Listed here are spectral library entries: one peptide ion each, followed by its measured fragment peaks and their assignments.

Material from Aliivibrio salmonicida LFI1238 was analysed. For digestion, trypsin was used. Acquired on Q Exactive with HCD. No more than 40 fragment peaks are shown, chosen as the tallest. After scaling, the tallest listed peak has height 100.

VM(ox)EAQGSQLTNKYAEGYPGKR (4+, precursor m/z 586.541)
166.09 70
173.09 10
175.12 28 y1
183.08 8
183.11 10 b2-CH4SO
186.12 12 internal GK
200.10 7 internal AQ
216.10 8 internal SQ
219.15 33
226.12 11
229.15 33 y4++
230.08 10
243.14 8 internal NK
247.11 18 b2
247.14 13
277.08 11 internal M(ox)E
283.18 7 internal PGK
311.13 10
332.23 13
348.12 11 internal M(ox)EA
360.23 15 y3
376.15 13 b3
440.26 10 y4-NH3
447.19 11 b4
457.29 100 y4
546.33 8
584.81 9 y10++
623.33 7
677.37 31 y6
692.35 16 y12++
692.41 16
713.40 13
748.89 14 y13++
756.93 34
806.41 22 y7
830.46 17
857.45 8
877.45 32 y8
884.95 21 y16++
1040.51 26 y9
Estimated confidence: almost certain, 99%

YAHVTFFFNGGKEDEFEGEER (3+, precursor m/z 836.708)
175.12 20 y1
186.12 12 internal GK
207.11 12 a2
209.10 16 internal AH
209.14 37 internal HV-CO
221.13 17 internal TF-CO
237.13 34 internal HV
249.12 18 internal TF
267.15 12
304.16 34 y2
330.18 9
354.16 19 b3-H2O
372.17 100 b3
396.19 10 internal TFF
443.24 12 a4
471.23 16 b4
490.23 32 y4
619.27 13 y5
733.35 27
748.32 9 y13++
758.67 9 y19+++
759.01 15 y19+++ isotope
766.34 23 y6
804.38 25
821.85 8 y14++
822.35 10 y14++ isotope
895.38 38 y7
917.47 16
968.92 9 y16++
969.42 14 y16++ isotope
988.51 26
1010.40 31 y8
1019.44 33 y17++
1068.98 15 y18++
1101.59 20
1139.45 40 y9
1324.56 10 y11
1381.59 21 y12
1495.63 15 y13
1642.70 9 y14
Estimated confidence: almost certain, 99%

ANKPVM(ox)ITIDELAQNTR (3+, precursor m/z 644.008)
136.08 14
147.11 8
169.13 10 internal PV-CO
173.13 8
175.12 19 y1
185.16 8
186.09 9 b2
187.14 20 internal IT-CO
197.13 13 internal PV
201.12 8 internal ID-CO
215.14 15 internal IT
226.12 15
229.12 7 internal ID
245.08 19 internal DE
276.17 12 y2
297.16 7 b3-NH3
329.17 7 b6++
344.16 24 internal PVM(ox)
358.16 9 internal IDE
373.18 8 y3-NH3
390.21 19 y3
427.23 10 b8-H2O++
436.24 9 b8++
457.25 9 internal PVM(ox)I
501.24 9 y4-NH3
518.27 45 y4
540.28 8
572.28 8 y5-NH3
589.31 100 y5
657.34 13 b6
702.39 38 y6
770.42 8 b7
813.42 7 y7-H2O
831.43 28 y7
853.46 10 b8-H2O
865.46 18
871.47 9 b8
946.46 54 y8
1059.54 19 y9
1228.63 9 b11
Estimated confidence: almost certain, 99%

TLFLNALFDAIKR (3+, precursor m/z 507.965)
120.08 65 imm. F
129.10 9
130.09 2
136.08 5
142.12 3
143.12 10
147.11 5
157.13 6 internal AL-CO
158.09 7 y1-NH3
169.13 3
175.12 16 y1
183.11 3
185.13 4 internal AL
186.09 8 internal NA
187.14 100 a2
215.14 22 b2
228.13 7 internal LN
233.16 30 internal LF-CO
235.11 5 internal FD-CO
251.10 4
260.20 3
261.16 12 internal LF
263.10 8 internal FD
299.17 11 internal LNA
303.21 3 y2
375.20 6 internal FLN
420.99 5
431.76 3 y7++
446.24 5 internal FLNA
467.28 3 y8++
487.33 13 y4
514.30 3
524.30 5 y9++
580.84 3 y10++
602.36 10 y5
654.87 2
749.43 24 y6
862.51 12 y7
933.55 7 y8
1047.60 7 y9
Estimated confidence: almost certain, 99%

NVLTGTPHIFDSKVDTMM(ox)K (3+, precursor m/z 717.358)
169.10 17
175.12 6
186.12 100 a2
187.14 4 internal LT-CO
207.12 5 internal PH-CO
214.12 39 b2
215.14 7 internal LT
217.14 16
230.15 7 y2-CH4SO
235.12 25 internal PH
245.13 5
261.16 4
294.15 8 y2
327.20 12 b3
348.20 5 internal PHI
360.16 11
462.24 6 y4-CH4SO
526.23 7 y4
596.31 5
607.32 6
615.32 7
641.26 4 y5
729.44 7
750.88 10 y13-CH4SO++
782.88 10 y13++
858.48 10
880.44 5 y16-CH4SO++
912.43 5 y16++
929.52 12
936.98 6 y17-CH4SO++
955.46 5 y8
960.47 4
968.98 6 y17++
969.48 8 y17++ isotope
1076.59 7
1153.55 9 y10-CH4SO
1191.61 14
1217.55 10 y10
1266.64 5 y11-CH4SO
1330.64 5 y11
Estimated confidence: highly likely, 90%
Competing matches: NVLTGTPHIFDSKVDTM(ox)MK (less likely, 10%)